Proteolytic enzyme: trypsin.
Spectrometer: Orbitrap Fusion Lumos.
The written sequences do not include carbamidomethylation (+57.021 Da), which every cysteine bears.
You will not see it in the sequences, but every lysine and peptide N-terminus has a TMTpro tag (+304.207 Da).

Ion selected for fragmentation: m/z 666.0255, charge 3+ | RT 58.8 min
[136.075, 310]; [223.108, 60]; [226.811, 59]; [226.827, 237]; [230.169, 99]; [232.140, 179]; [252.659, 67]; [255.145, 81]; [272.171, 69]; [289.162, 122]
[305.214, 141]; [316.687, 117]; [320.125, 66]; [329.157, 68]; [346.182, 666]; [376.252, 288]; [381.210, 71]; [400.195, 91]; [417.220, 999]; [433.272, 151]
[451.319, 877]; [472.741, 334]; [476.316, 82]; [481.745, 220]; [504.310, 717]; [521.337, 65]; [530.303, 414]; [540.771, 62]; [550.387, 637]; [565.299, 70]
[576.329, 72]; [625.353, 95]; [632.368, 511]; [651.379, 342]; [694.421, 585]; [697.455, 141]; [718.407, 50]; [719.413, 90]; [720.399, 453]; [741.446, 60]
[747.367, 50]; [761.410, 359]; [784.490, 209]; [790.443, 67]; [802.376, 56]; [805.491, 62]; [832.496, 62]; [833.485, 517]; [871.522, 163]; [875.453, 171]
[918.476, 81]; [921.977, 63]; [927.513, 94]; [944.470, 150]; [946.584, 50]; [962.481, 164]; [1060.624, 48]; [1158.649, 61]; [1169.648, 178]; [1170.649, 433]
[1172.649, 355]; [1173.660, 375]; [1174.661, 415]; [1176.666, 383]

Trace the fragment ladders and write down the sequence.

The 3+ precursor ion, m/z 666.0255, has neutral mass 1995.055 Da.

y ions in order from the C-terminus, measured from water plus a proton (19.018):
y1 451.319: +432.301 = K(+304.21)
y2 550.387: +99.068 = V
y3 697.455: +147.068 = F
y4 784.490: +87.035 = S
y5 871.522: +87.032 = S
Mass difference, last y ion to MH+: 1124.54 = residues left unassigned

b series, reading in from the N-terminus, initial value a proton (1.007):
b1 376.252: +375.245 = A with the terminal +304.21
b2 433.272: +57.020 = G
b3 504.310: +71.038 = A
b4 632.368: +128.058 = Q
b5 761.410: +129.042 = E
b6 875.453: +114.043 = N
b7 962.481: +87.028 = S

Between the cleavages of b 962.481 and y 871.522, by the precursor mass: 163.07 = Y

The peptide that matches is AGAQENSYSSFVK, with a calculated mass of 1995.056 Da.

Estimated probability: 0.99
Peak annotations: 136.075 = imm. Y, 305.214 = tag ion, 376.252 = b1, 433.272 = b2, 451.319 = y1, 476.316 = a3, 504.310 = b3, 550.387 = y2, 632.368 = b4, 697.455 = y3, 761.410 = b5, 784.490 = y4, 871.522 = y5, 875.453 = b6, 944.470 = b7-H2O, 962.481 = b7